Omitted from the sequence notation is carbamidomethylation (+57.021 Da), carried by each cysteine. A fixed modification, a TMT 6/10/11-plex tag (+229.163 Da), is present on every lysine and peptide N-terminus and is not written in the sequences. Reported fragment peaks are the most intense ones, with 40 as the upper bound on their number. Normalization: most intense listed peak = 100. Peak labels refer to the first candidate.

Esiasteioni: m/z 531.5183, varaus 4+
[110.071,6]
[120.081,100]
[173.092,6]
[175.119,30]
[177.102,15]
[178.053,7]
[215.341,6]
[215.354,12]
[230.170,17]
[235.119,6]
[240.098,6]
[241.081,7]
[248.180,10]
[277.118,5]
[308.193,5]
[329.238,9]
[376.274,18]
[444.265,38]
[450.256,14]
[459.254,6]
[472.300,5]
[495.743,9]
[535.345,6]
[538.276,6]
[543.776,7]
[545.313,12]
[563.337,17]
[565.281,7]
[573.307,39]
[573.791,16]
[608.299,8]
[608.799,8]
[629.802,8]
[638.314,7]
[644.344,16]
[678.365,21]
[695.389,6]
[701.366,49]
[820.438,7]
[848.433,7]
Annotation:
175.119: y1
308.193: y4^2+
538.276: y8^2+
573.791: y9^2+
638.314: y10^2+
329.238: b1
444.265: b2
573.307: b3
644.344: b4
701.366: b5
848.433: b6
565.281: y9-NH3^2+
629.802: y10-NH3^2+
545.313: a3
820.438: a6
277.118: internal FE
120.081: Imm-F
230.170: cleaved tag
Proposed sequence: VDEAGFEAAMEEQRRR (very high)
Modifications: only the fixed ones | Calculated monoisotopic mass: 2122.0428 Da | Intensity explained: 65% | Bonds covered: 10 of 15 | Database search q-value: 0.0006 | Measured neutral mass: 2122.044 Da

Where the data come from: The digesting enzyme was trypsin.